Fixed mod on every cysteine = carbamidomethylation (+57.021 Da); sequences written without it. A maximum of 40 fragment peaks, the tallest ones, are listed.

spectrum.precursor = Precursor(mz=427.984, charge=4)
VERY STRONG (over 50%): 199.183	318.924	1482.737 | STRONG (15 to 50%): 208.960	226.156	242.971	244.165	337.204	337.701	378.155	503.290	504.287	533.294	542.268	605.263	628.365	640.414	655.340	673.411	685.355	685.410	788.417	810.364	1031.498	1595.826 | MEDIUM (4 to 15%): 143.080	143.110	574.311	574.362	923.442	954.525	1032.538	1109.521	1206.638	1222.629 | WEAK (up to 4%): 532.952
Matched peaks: 1482.737 (y13) | 199.183 (a2) | 1595.826 (y14) | 503.290 (y4) | 337.204 (y6++) | 673.411 (y6) | 788.417 (y7) | 1206.638 (b11)
Suggested sequence: ILADKHGWDVAEARK
Reliability: 90%
Modified residues: none
Calculated monoisotopic mass: 1707.9057 Da
Explained intensity: 36%
Bonds covered: 5 of 14
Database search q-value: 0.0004
Order not fixed by the main ion series: A3-W8, V10-A11, E12-K15

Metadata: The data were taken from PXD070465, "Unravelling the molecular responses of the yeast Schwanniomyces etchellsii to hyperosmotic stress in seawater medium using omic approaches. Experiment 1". Experimental condition: organism: Schwanniomyces etchellsii; strain: CECT 11406; material: yeast cells. The sample was digested using trypsin. MS/MS acquired on TripleTOF 6600+.